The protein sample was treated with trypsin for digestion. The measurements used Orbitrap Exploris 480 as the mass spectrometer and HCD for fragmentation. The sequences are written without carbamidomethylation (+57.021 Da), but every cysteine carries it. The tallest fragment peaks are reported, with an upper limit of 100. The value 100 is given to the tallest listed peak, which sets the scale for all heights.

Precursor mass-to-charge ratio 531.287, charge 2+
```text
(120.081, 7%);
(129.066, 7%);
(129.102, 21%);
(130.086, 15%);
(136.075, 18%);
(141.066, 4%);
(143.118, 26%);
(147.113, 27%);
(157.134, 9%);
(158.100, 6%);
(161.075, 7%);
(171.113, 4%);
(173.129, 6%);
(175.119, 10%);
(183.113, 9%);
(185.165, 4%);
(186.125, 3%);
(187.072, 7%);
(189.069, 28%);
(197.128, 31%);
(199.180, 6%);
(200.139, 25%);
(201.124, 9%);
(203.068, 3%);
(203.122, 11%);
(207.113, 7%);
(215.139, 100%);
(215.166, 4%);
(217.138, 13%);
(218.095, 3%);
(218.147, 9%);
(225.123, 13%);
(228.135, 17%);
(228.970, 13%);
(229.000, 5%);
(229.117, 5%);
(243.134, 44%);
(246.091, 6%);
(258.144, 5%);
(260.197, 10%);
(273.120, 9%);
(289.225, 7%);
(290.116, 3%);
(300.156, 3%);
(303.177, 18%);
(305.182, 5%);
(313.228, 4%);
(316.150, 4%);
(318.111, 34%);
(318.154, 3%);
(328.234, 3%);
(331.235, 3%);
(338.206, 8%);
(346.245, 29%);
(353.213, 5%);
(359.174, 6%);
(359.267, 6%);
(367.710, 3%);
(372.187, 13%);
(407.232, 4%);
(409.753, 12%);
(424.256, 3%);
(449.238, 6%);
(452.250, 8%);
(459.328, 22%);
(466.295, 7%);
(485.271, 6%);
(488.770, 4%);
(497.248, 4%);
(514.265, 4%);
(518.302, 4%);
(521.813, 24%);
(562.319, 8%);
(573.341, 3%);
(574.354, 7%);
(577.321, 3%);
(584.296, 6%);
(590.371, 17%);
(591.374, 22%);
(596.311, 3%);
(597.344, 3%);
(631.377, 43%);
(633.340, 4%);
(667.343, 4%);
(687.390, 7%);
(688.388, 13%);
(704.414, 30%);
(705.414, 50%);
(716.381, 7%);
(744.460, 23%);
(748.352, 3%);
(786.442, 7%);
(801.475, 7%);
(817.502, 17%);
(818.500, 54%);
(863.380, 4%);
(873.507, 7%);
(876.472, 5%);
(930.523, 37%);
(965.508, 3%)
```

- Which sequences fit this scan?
  MGEIGSQVIK 99%

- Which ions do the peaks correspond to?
  631.38,y6
930.52,y9
318.11,b3
189.07,b2
147.11,y1
744.46,y7
129.10,y1-H2O
130.09,y1-NH3
372.19,int. GSQV
260.20,y2
273.12,int. GSQ
574.35,y5
873.51,y8
161.08,a2
359.27,y3
258.14,int. IGS
290.12,a3
300.16,int. GEI

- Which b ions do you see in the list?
  b2 and b3.

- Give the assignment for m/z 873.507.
  m/z 873.507 is assigned as y8, that is, the last 8 residues (EIGSQVIK), charge 1+.

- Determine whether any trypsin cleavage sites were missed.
  Missed sites: 0.

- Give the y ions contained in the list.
  y1, y2, y3, y5, y6, y7, y8 and y9.